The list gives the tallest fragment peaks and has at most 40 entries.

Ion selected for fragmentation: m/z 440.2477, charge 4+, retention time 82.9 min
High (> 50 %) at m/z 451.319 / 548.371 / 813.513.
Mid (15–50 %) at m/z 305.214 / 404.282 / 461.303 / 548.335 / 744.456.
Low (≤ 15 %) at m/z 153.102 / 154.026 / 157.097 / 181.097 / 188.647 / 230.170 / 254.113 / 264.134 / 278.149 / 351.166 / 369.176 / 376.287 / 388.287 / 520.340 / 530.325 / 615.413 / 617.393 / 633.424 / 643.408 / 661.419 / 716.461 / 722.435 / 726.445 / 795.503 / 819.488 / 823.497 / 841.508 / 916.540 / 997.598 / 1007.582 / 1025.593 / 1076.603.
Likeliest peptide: (tmtpro)-VGSLT(ph)PPSSPK(tmtpro)
Match probability: 99%
Other contenders: n/a
Calculated monoisotopic mass: 1756.9621 Da; Mass error: -0.3 ppm; Intensity explained: 67%; Backbone bonds with an ion: 9 of 10; Precursor neutral mass: 1756.962 Da; Residues whose order the peaks leave open: none
Assignments: 305.214: tag ion; 369.176: int. PPSS; 376.287: a1; 404.282: b1; 451.319: y1; 461.303: b2; 520.340: a3; 530.325: b3-H2O; 548.335: b3; 548.371: y2; 617.393: y3-H2O; 633.424: a4; 643.408: b4-H2O; 661.419: b4; 722.435: y4; 744.456: b5-H3PO4; 819.488: y5; 841.508: b6-H3PO4; 916.540: y6; 1025.593: b8-H3PO4

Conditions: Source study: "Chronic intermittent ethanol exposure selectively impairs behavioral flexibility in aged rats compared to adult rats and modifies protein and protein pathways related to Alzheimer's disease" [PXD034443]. Organism: Rattus norvegicus. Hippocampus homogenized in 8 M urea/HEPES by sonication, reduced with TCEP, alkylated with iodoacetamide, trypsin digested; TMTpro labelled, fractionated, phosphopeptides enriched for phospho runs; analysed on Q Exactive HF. Conditions of this sample: material: hippocampus; time: aged (70 weeks old at start); extract: phosphopeptide enrichment; tmt mix: ethanol gavage and water gavage rats; fraction: 4. Peptides were produced with trypsin as the protease. Measured on Q Exactive HF.